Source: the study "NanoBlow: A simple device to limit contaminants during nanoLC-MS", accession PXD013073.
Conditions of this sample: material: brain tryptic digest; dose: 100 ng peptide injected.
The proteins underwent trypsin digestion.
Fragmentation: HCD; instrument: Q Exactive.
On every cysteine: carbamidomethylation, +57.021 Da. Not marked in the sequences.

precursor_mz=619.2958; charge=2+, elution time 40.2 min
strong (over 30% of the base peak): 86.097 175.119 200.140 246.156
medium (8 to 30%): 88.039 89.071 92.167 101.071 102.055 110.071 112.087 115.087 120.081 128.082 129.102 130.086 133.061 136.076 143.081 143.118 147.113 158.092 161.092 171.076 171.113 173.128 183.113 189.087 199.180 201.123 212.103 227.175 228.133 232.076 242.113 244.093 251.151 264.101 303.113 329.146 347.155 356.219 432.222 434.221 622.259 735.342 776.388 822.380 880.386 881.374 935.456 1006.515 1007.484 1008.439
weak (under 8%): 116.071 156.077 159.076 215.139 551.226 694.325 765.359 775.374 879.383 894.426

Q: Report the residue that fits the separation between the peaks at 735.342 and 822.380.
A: The two peaks differ by 87.038; this matches serine (S), residue mass 87.032.

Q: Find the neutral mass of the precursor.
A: Subtract 1.00728 from the m/z and multiply the result by 2: 1236.577 Da.

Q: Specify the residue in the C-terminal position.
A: Arginine [R].

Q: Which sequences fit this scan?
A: ACALSIAESCR (0.99)

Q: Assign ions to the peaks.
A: 175.119: y1 | 551.226: y4 | 622.259: y5 | 735.342: y6 | 822.380: y7 | 935.456: y8 | 232.076: b2 | 303.113: b3 | 158.092: y1-NH3 | 86.097: immonium L/I | 102.055: immonium E | 112.087: immonium R-NH3

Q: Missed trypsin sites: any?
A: It has none.

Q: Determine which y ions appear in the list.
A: y1, y4, y5, y6, y7 and y8.

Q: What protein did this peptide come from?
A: Succinate dehydrogenase [ubiquinone] flavoprotein subunit, mitochondrial (Sdha, Q8K2B3), residues 466 to 476.